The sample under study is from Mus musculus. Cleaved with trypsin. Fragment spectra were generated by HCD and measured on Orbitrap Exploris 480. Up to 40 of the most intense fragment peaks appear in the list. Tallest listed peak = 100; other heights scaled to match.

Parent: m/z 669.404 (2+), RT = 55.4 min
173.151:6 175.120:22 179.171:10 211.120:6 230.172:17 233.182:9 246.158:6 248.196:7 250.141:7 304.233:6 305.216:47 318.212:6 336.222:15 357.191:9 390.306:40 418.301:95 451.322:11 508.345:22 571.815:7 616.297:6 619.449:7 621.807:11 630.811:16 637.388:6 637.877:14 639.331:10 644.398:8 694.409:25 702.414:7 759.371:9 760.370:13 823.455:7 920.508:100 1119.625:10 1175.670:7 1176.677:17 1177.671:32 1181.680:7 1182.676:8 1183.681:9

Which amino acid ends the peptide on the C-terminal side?
Lysine, written K.

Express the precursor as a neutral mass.
Neutral mass = 2 × (m/z − 1.00728) = 1336.793 Da.

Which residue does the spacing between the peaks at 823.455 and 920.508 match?
Gap of 97.053 observed, consistent with residue mass 97.053 for proline (P).

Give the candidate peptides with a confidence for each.
(+304.21)-LPEGEGK(+304.21)
Confidence: almost certain, 99%

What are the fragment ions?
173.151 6 ?
175.120 22 ?
179.171 10 ?
211.120 6 ?
230.172 17 ?
233.182 9 ?
246.158 6 ?
248.196 7 ?
250.141 7 ?
304.233 6 ?
305.216 47 cleaved tag
318.212 6 ?
336.222 15 ?
357.191 9 ?
390.306 40 a1
418.301 95 b1
451.322 11 y1
508.345 22 y2
571.815 7 ?
616.297 6 ?
619.449 7 ?
621.807 11 ?
630.811 16 ?
637.388 6 y3
637.877 14 ?
639.331 10 ?
644.398 8 b3
694.409 25 y4
702.414 7 ?
759.371 9 ?
760.370 13 ?
823.455 7 y5
920.508 100 y6
1119.625 10 ?
1175.670 7 ?
1176.677 17 ?
1177.671 32 ?
1181.680 7 ?
1182.676 8 ?
1183.681 9 ?

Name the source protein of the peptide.
FERM and PDZ domain-containing protein 4 (Frmpd4, A2AFR3), residues 1029 to 1035.

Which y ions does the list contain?
y1, y2, y3, y4, y5 and y6.

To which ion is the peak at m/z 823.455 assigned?
That peak, m/z 823.455, is y5: the last 5 residues (EGEGK), charge 1+.

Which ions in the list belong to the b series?
b1 and b3.